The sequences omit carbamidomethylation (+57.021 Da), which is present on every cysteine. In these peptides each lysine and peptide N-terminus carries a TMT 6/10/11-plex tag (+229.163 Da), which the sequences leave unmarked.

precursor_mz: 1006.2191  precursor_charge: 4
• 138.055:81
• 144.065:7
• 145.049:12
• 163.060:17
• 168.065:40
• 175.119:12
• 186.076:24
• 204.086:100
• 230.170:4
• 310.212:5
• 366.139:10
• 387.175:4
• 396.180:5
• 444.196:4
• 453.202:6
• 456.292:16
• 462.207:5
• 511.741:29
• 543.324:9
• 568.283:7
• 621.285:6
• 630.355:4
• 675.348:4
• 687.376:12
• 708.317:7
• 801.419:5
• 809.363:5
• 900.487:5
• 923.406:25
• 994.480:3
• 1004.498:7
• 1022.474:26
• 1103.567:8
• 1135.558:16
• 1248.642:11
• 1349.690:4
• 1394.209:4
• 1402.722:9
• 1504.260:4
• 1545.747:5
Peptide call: GCSSSTNVLLTLDNNVVN(+1216.42)GSSPAIR selected as M+1
Match probability: 90%
Bonds covered: 15 of 24
Order not fixed by the main ion series: G1-S4, L12-V16, P22-I24
Peaks accounted for:
HexNAc fragment oxonium 138.06
HexNAc fragment oxonium 144.07
HexNAc-2H2O oxonium 168.07
y1 175.12
HexNAc-H2O oxonium 186.08
HexNAc oxonium 204.09
intact tag 230.17
HexHexNAc oxonium 366.14
y4 456.29
y5 543.32
b4 621.29
y6 630.36
y7 687.38
b5 708.32
y8 801.42
b6 809.36
y9 900.49
b7 923.41
a8 994.48
b8 1022.47
b9 1135.56
b10 1248.64
b11 1349.69
Y0++ 1402.72
Y1++ 1504.26

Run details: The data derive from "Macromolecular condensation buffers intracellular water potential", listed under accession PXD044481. The sample under study is from Mus musculus. The sample: material: primary lung fibroblasts; tmt channels: control, hypoosmotic, hyperosmotic, low temperature, high temperature (duplicates) mixed in one run. Cleaved with trypsin. Acquired on Q Exactive with HCD.